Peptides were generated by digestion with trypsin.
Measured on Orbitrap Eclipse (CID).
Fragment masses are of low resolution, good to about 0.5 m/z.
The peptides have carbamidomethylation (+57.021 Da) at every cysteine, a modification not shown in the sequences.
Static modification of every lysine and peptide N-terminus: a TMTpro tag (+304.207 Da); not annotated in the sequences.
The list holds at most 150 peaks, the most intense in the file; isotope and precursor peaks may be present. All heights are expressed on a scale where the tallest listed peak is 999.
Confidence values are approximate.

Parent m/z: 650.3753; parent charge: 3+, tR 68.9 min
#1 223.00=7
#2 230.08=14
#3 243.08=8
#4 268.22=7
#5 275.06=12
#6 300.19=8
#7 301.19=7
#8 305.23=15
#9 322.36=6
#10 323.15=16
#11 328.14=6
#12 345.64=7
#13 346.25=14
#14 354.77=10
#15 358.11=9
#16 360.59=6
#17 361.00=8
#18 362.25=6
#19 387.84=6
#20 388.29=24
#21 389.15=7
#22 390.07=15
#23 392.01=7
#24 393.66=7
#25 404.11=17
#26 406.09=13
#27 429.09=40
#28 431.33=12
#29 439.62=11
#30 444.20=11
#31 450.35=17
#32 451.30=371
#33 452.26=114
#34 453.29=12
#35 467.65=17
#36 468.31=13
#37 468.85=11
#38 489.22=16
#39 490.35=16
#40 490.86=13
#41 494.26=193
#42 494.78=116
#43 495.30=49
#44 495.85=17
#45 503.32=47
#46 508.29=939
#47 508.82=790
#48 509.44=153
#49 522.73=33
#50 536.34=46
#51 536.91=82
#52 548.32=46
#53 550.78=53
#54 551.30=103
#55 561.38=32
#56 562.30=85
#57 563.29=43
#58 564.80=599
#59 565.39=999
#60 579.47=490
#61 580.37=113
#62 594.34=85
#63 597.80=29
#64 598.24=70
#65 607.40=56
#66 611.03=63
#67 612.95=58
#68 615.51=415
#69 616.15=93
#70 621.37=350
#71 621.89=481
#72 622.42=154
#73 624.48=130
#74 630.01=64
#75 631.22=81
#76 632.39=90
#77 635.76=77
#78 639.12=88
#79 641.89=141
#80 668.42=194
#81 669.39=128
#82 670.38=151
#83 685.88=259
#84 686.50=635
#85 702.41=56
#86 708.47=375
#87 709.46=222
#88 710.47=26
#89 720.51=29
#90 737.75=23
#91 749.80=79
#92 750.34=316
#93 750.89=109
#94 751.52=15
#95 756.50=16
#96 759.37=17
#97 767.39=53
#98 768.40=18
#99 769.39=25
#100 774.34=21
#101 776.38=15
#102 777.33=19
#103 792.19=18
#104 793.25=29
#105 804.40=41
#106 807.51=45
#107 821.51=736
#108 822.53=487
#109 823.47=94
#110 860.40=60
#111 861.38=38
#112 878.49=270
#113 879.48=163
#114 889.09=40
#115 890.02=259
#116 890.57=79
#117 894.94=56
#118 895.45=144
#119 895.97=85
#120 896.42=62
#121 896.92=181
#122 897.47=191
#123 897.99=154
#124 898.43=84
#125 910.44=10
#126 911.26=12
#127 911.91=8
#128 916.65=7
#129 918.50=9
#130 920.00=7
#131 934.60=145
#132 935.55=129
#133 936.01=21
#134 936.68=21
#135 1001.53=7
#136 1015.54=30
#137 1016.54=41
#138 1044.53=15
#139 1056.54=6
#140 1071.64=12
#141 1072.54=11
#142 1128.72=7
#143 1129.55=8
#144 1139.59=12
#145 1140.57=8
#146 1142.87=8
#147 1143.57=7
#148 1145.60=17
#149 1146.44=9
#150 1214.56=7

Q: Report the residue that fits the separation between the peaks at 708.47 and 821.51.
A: Between the peaks lies a gap of 113.04, matching leucine or isoleucine (L/I), for which the residue mass is 113.08.

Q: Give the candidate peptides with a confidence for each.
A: TAGWSAHILEQK (0.99)

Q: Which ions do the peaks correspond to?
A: 451.30 y1, 579.47 y2, 708.47 y3, 821.51 y4, 934.60 y5, 536.34 y6^2+, 615.51 y8^2+, 720.51 b4, 807.51 b5, 878.49 b6, 1015.54 b7, 508.29 b7^2+, 564.80 b8^2+, 621.37 b9^2+, 685.88 b10^2+, 750.34 b11^2+, 561.38 y2-18, 702.41 b4-18, 452.26 y1 isotope, 580.37 y2 isotope, 709.46 y3 isotope, 822.53 y4 isotope, 879.48 b6 isotope

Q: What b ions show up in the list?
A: b4, b5, b6, b7, b8, b9, b10 and b11.

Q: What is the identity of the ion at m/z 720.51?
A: m/z 720.51 corresponds to b4, i.e. the first 4 residues (TAGW), charge 1+.